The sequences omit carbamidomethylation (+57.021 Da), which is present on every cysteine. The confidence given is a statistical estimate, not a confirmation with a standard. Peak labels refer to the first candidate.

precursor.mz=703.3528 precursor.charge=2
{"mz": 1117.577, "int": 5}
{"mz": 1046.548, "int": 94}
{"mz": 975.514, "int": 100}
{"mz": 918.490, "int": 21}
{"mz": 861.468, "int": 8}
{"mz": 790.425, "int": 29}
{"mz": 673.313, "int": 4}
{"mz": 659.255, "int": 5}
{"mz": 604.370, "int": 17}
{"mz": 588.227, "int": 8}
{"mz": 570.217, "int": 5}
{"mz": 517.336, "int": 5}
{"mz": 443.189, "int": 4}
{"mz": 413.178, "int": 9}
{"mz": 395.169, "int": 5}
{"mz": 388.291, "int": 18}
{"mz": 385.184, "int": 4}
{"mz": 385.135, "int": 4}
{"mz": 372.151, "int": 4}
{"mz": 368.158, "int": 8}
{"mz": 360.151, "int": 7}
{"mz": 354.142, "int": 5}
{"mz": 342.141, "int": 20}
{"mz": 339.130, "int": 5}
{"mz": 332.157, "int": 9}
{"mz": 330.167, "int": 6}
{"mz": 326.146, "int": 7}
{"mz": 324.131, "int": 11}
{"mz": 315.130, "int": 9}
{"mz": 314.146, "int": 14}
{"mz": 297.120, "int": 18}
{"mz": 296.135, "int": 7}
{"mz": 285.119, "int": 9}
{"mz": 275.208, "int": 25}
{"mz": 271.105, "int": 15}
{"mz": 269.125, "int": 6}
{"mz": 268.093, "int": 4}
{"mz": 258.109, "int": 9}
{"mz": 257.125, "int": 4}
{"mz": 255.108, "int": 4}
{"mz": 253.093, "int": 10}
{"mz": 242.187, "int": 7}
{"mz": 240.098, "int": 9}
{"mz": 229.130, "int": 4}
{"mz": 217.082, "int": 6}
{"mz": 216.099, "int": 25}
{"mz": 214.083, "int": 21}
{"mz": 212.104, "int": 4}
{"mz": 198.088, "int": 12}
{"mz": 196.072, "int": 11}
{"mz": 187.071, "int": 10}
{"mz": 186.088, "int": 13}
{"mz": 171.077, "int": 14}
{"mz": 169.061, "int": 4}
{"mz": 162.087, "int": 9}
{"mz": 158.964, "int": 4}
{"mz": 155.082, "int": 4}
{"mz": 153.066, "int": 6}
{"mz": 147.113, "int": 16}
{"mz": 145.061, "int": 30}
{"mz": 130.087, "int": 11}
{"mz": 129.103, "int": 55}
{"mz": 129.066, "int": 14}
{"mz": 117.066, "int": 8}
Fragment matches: 147.113 (y1); 275.208 (y2); 388.291 (y3); 517.336 (y4); 604.370 (y5); 790.425 (y7); 861.468 (y8); 918.490 (y9); 975.514 (y10); 1046.548 (y11); 1117.577 (y12); 145.061 (b2); 360.151 (b5); 129.103 (y1-18); 130.087 (y1-17); 214.083 (b3-18); 271.105 (b4-18); 342.141 (b5-18); 413.178 (b6-18); 117.066 (a2); 332.157 (a5); 129.066 (internal GA); 169.061 (internal GE-18); 186.088 (internal AGG); 187.071 (internal GE); 198.088 (internal SGA-18); 216.099 (internal SGA); 217.082 (internal ES); 240.098 (internal AGE-18); 242.187 (internal IK); 257.125 (internal GAAG); 258.109 (internal AGE); 315.130 (internal GAGE); 330.167 (internal SEI)
Candidates:
1) GSSGAAGGAGESEIKK | 99%
Elemental formula: C56H96N18O24
Monoisotopic mass: 1404.6845 Da
Backbone bonds with an ion: 12 of 15
From protein: DUF5940 domain-containing protein (HMPREF9195_01244, A0AA87TGM3)
Position in protein: 481-496
Neutral mass: 1404.691 Da
Stretches of unproven order: G1-S2, S3-G4, G10-E11

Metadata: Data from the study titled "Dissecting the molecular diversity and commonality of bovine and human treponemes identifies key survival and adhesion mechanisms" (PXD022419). Conditions of this sample: material: cell pellet. Digestion enzyme: trypsin. Acquisition instrument: Q Exactive.